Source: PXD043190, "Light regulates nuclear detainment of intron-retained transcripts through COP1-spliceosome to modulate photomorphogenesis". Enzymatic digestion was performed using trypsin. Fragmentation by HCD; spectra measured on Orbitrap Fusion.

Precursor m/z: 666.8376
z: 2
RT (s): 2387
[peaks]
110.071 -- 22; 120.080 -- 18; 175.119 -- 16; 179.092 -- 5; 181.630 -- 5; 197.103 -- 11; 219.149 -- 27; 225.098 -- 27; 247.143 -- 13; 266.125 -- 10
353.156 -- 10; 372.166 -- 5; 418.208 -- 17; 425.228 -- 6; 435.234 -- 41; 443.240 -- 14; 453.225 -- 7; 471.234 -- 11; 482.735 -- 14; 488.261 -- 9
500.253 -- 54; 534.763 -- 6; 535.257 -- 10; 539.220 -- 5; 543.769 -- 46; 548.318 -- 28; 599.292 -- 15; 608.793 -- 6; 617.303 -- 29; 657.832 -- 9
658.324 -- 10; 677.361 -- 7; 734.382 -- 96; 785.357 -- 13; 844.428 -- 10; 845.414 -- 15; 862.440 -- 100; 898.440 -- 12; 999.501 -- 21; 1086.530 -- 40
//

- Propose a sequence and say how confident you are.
  VFSHQGEIPYR
Estimated probability: 0.99

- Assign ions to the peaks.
  175.119 (y1) | 435.234 (y3) | 548.318 (y4) | 677.361 (y5) | 734.382 (y6) | 862.440 (y7) | 999.501 (y8) | 500.253 (y8(2+)) | 1086.530 (y9) | 543.769 (y9(2+)) | 617.303 (y10(2+)) | 247.143 (b2) | 471.234 (b4) | 599.292 (b5) | 785.357 (b7) | 898.440 (b8) | 418.208 (y3-17) | 844.428 (y7-18) | 845.414 (y7-17) | 534.763 (y9-18(2+)) | 535.257 (y9-17(2+)) | 608.793 (y10-17(2+)) | 453.225 (b4-18) | 219.149 (a2) | 443.240 (a4) | 657.832 (precursor-18(2+)) | 658.324 (precursor-17(2+)) | 197.103 (internal-SH-28) | 225.098 (internal-SH) | 266.125 (internal-HQ) | 353.156 (internal-SHQ) | 372.166 (internal-FSH) | 110.071 (imm H) | 120.080 (imm F)

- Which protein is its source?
  Ferredoxin--NADP reductase, leaf isozyme 2, chloroplastic (LFNR2, Q8W493), residues 116 to 126 (shared; other genes: 2).

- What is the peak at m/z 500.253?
  The ion observed at m/z 500.253 is y8(2+). It represents the last 8 residues (HQGEIPYR), charge 2+.